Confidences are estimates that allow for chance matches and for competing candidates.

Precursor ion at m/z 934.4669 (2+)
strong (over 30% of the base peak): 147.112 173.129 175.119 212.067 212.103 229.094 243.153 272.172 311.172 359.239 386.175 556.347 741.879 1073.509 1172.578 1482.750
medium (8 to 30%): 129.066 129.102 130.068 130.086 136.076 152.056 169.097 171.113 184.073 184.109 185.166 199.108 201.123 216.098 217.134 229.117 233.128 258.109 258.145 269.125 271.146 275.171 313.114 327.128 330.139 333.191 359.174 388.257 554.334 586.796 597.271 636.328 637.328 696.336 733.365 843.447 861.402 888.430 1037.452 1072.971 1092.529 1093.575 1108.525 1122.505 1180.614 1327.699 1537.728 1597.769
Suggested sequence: (+26.02)-IMDPNVVGQNHYDIAR
Est. probability: 85%
PTMs: an acetaldehyde adduct on the N-terminus
Calculated mass: 1866.9047 Da
Error: +7.8 ppm
Taxon: Caenorhabditis elegans
Observed mass: 1866.919 Da
Order not fixed by the main ion series: I1-M2, P4-N5, G8-Q9, N10-H11, Y12-D13, I14-A15
Fragment matches: immonium Y = 136.076; y(1) = 175.119; a(2) = 243.153; b(2) = 271.146; internal PNV = 311.172; internal DPN = 327.128; y(3) = 359.239; b(3) = 386.175; y(10)^2 = 586.796; b(5) = 597.271; y(11)^2 = 636.328; y(5) = 637.328; b(6) = 696.336; y(13)-NH3^2 = 733.365; y(13)^2 = 741.879; y(7) = 888.430; y(9) = 1073.509; y(10) = 1172.578; y(13) = 1482.750; y(14) = 1597.769

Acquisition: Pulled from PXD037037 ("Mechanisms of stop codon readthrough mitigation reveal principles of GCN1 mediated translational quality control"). Species listed for the study: Caenorhabditis elegans and Homo sapiens. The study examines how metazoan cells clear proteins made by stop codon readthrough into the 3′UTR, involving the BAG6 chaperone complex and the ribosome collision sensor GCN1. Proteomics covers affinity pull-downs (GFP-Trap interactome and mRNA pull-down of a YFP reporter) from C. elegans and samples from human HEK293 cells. Proteolytic enzyme: trypsin. Data were collected with HCD fragmentation on Q Exactive HF.